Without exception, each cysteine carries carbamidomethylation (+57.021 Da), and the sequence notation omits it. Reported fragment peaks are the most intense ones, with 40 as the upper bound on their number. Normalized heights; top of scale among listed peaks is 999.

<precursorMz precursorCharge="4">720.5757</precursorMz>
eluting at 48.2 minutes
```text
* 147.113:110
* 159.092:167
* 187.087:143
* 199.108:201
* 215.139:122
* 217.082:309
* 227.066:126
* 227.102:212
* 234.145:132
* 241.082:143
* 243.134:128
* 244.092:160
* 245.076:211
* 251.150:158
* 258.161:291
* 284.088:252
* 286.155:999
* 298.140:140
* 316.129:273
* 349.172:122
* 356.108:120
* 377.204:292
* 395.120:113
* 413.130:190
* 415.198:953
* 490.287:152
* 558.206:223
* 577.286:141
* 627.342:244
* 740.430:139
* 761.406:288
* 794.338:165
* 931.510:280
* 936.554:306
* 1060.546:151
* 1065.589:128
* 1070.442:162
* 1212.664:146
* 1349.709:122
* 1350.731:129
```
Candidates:
- EGDEEDQAPESEDVHFEPVIHLTEK, 90%
PTMs: none
Calculated monoisotopic mass: 2878.2781 Da
Share of listed intensity explained: 29%
Backbone bonds with an ion: 9 of 24
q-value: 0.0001
Protein's organism: Madurella mycetomatis
Residues whose order the peaks leave open: E1-V14, P18-V19, T23-E24
Peak annotations:
936.55: y8
377.20: y3
284.09: b3-H2O
627.34: y5
558.21: int. PESED
413.13: b4-H2O
1070.44: b19^2
490.29: y4
1212.66: y10
298.14: int. APE
740.43: y6
1065.59: y9
1349.71: y11
147.11: y1

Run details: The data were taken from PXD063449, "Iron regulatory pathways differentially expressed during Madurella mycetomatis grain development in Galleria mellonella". The sample was prepared from Madurella mycetomatis. The sample: strain: MM55; material: mycelia; treatment: iron limitation; time: 7 days; medium: iron-deplete yeast nitrogen base with glucose and glutamine, pH 6.5; extract: SDS lysate, FASP tryptic digest. The protease used was trypsin. The spectra come from Q Exactive, and fragmentation was by HCD.